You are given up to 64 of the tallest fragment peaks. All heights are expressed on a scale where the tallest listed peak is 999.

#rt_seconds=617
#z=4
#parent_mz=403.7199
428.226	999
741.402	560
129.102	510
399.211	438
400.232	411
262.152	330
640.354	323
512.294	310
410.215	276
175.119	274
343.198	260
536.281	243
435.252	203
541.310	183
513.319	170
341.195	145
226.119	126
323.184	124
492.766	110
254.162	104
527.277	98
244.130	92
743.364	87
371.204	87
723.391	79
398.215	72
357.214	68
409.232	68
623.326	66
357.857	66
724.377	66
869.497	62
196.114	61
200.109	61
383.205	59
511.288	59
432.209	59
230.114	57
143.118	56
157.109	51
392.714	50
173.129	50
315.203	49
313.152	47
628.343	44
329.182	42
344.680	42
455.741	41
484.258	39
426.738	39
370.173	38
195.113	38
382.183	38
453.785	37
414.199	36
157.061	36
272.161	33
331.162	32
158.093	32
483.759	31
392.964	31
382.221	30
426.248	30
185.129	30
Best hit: RPSSLSDKTQLHSR
Confidence: 0.99
Also possible: n/a
Mods: none
Molecular formula: C66H114N24O23
Precursor mass error: +1.0 ppm
Backbone bonds with an ion: 12 of 13
From protein: Fermitin family homolog 3 (FERMT3, Q86UX7)
Residues: 215-228
Species: Homo sapiens
Observed mass: 1610.850 Da
Order not shown by the fragments: R1-P2
Labelled peaks:
428.226	b4
741.402	y6
399.211	y3
400.232	a4
262.152	y2
640.354	y5
512.294	y4
410.215	b4-H2O
175.119	y1
343.198	internal-TQL
536.281	y9²⁺
435.252	y7²⁺
541.310	b5
513.319	a5
341.195	b3
323.184	b3-H2O
492.766	y8²⁺
254.162	b2
527.277	y9-H2O²⁺
244.130	internal-DK
743.364	b7
371.204	y6²⁺
723.391	y6-H2O
623.326	y5-NH3
357.857	y9³⁺
724.377	y6-NH3
869.497	y7
200.109	y3²⁺
432.209	internal-SDKT
230.114	internal-TQ
157.109	y1-H2O
313.152	internal-SDK-H2O
628.343	b6
426.738	y7-NH3²⁺
382.183	y3-NH3
331.162	internal-SDK
158.093	y1-NH3
483.759	y8-H2O²⁺
426.248	y7-H2O²⁺

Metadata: Sample from Homo sapiens. Sample conditions: clinical group: histologically normal; time: adult; material: natural killer cells; extract: basic reversed-phase peptide fractionation; method: basic reversed-phase fractionation, LTQ Orbitrap Elite; fraction: 09. Which fragmentation method? HCD.